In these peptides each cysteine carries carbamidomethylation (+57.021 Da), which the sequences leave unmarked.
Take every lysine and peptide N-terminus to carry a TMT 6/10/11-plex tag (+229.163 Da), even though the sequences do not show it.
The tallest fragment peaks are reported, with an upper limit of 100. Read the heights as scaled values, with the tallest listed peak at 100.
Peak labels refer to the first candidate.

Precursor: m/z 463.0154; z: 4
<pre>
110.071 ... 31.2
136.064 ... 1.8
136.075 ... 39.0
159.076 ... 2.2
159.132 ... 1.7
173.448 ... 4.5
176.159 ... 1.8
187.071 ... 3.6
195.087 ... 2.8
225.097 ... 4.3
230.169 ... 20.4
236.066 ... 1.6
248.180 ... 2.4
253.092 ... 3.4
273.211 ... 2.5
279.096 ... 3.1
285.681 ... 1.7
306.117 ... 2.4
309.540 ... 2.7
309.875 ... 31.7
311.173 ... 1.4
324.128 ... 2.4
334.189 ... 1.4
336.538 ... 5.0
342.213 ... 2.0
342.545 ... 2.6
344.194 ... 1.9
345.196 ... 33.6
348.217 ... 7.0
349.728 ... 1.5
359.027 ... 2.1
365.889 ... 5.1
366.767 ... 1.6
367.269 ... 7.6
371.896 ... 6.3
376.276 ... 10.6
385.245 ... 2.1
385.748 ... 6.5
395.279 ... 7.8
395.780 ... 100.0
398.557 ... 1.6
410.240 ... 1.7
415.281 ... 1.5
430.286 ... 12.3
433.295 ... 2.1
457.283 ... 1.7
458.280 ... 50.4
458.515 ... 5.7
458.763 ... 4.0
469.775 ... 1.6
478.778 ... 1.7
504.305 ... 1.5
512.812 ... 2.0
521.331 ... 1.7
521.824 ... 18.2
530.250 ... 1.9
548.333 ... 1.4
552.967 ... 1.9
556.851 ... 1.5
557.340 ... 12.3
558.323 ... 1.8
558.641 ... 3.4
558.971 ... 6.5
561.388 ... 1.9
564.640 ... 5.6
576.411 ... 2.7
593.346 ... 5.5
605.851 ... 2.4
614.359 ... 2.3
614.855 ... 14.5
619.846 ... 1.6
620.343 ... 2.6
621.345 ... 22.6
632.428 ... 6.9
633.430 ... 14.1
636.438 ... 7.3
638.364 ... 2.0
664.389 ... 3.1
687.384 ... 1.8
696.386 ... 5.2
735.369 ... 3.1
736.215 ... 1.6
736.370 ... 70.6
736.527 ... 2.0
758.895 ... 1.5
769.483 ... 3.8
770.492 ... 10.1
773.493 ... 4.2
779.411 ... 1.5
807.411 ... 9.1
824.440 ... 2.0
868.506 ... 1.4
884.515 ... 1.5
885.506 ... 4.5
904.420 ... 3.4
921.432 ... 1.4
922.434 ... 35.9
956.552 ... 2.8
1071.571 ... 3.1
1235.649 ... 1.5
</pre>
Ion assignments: 110.071 = H immonium, 136.075 = Y immonium, 159.076 = int DA-CO, 187.071 = int DA, 195.087 = int HG, 225.097 = int DH-CO, 230.169 = cleaved tag, 253.092 = int DH, 279.096 = int YD, 309.875 = y4+++, 324.128 = int ADH, 345.196 = b1, 348.217 = y5+++, 367.269 = y2++, 371.896 = y6+++, 376.276 = y1, 395.780 = y3++, 410.240 = y7+++, 430.286 = a2, 458.280 = b2, 458.515 = prec-H2O++++, 458.763 = prec-NH3++++, 512.812 = y5-H2O++, 521.824 = y5++, 530.250 = b7++, 548.333 = y6-H2O++, 557.340 = y6++, 593.346 = a3, 605.851 = y7-H2O++, 614.855 = y7++, 621.345 = b3, 687.384 = y8-H2O++, 696.386 = y8++, 736.370 = b4, 779.411 = a5, 807.411 = b5, 904.420 = b6-H2O, 922.434 = b6
Putative peptide: DLYDADHGKK
Match probability: 99%
Elemental formula: C74[13C]12H136N17[15N]3O24
Theoretical neutral mass: 1848.0350 Da
Precursor mass error: -1.4 ppm
Bonds covered: 9 of 9
Neutral mass: 1848.032 Da

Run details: Species sampled: Arabidopsis thaliana. The sample: material: seedling. Proteins were digested with trypsin. Instrument = Q Exactive; fragmentation = HCD.